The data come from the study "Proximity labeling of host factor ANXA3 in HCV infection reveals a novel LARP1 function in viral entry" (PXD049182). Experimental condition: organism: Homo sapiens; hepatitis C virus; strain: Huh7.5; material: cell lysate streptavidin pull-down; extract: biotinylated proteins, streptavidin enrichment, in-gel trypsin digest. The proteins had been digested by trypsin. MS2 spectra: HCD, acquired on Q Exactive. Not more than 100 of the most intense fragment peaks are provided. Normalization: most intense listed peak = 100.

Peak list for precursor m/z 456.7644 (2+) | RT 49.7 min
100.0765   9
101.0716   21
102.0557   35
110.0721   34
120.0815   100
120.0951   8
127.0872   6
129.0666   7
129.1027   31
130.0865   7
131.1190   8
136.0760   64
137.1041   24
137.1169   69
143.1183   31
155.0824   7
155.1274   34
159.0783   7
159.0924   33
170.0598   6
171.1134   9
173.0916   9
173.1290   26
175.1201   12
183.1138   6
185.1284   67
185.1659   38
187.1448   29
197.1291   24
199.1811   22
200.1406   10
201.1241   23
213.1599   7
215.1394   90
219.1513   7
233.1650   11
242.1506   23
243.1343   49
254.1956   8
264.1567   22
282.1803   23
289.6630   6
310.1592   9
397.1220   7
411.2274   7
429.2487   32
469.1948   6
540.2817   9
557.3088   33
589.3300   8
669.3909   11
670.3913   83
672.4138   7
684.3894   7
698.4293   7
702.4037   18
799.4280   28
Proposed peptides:
  LELQFPR(+10) (99%)
Modifications: a heavy SILAC label on R7
Elemental formula: C36[13C]6H67N7[15N]4O11
Monoisotopic mass: 911.5104 Da
Share of listed intensity explained: 43%
Cleavages seen: 6 of 6
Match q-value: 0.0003
Residues the ladder does not order: none
Annotated peaks: 101.0716 -> imm Q, 102.0557 -> imm E, 120.0815 -> imm F, 185.1284 -> y1+, 215.1394 -> a2+, 243.1343 -> b2+, 282.1803 -> y2+, 429.2487 -> y3+, 540.2817 -> y4-NH3+, 557.3088 -> y4+, 670.3913 -> y5+, 799.4280 -> y6+